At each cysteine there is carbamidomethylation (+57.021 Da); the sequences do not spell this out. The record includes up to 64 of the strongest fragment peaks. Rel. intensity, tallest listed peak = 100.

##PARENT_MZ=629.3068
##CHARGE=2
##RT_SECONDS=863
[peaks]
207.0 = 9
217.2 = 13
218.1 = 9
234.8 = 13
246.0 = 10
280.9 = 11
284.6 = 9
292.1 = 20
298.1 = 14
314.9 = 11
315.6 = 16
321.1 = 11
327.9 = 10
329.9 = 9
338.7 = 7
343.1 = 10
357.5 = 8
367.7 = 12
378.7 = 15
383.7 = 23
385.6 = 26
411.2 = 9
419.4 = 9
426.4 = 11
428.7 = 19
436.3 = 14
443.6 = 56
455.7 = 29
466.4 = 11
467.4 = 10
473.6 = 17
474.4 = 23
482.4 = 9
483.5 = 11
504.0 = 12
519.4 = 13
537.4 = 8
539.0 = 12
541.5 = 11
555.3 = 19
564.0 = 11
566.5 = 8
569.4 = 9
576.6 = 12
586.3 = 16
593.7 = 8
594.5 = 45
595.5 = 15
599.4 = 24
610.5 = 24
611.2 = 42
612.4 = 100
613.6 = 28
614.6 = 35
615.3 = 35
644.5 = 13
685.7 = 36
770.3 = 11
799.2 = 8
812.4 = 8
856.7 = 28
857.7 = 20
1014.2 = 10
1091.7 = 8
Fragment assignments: {"y7": 685.7, "y6": 614.6, "y9": 856.7, "b6-H2O": 555.3, "b7": 644.5, "b2": 217.2, "b9": 812.4}
Likeliest peptide: SENAGNAPADIAK
Confidence: secure, 98%
Alternatives: none close
Elemental formula: C51H84N16O21
Precursor error: -0.5 ppm
Matched intensity: 13%
Backbone bonds with an ion: 5 of 12
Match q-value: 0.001

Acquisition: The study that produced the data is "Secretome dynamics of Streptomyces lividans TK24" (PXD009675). organism=Streptomyces lividans TK24. Sample conditions: strain: TK24; material: culture supernatant (secretome); medium: minimal medium; time: late-log exponential phase; method: in-solution digestion. The proteins were cleaved with trypsin. Note that fragmentation was by CID. Fragment tolerance: 0.5 m/z.